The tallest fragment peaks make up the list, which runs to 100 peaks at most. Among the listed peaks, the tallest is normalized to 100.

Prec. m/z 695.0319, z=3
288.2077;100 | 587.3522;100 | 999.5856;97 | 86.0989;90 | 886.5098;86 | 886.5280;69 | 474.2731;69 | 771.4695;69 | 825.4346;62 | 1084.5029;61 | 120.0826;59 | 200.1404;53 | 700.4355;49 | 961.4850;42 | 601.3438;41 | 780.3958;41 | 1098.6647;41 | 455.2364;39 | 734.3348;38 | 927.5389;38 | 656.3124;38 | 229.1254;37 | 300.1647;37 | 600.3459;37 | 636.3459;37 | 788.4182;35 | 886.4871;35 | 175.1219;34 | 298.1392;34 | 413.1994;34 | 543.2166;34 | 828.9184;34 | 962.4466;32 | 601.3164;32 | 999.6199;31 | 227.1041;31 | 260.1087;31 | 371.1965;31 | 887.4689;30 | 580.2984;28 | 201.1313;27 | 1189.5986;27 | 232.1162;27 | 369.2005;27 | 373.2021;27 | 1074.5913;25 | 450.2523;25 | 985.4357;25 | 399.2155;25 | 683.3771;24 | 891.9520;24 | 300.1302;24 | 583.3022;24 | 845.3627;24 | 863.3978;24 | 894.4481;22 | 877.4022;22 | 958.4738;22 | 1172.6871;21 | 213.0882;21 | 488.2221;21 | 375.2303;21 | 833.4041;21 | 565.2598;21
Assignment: GPGKQEEVC(+57.02)VIDALLADIR - fairly high
Modifications: carbamidomethylation on C9; Elemental formula: C89H151N25O30S; Precursor error: -2.0 ppm; Explained intensity: 36%; Bonds covered: 9 of 18; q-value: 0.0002; Protein match: Inverted formin-2 (INF2, Q27J81); Residues: 963-981; Protein's organism: Homo sapiens
Fragment annotation: 86.0989 = imm L/I, 175.1219 = y1, 229.1254 = y4-NH3++, 288.2077 = y2, 450.2523 = b5-H2O, 474.2731 = y4, 488.2221 = int EVC(+57.02)V, 587.3522 = y5, 700.4355 = y6, 771.4695 = y7, 886.5098 = y8, 985.4357 = b9, 999.5856 = y9, 1084.5029 = b10, 1098.6647 = y10

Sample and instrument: Source organism: Homo sapiens. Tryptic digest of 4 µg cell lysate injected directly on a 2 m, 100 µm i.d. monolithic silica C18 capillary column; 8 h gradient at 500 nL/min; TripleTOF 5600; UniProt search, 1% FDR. Peptides were generated by digestion with trypsin. Data were collected on TripleTOF 5600.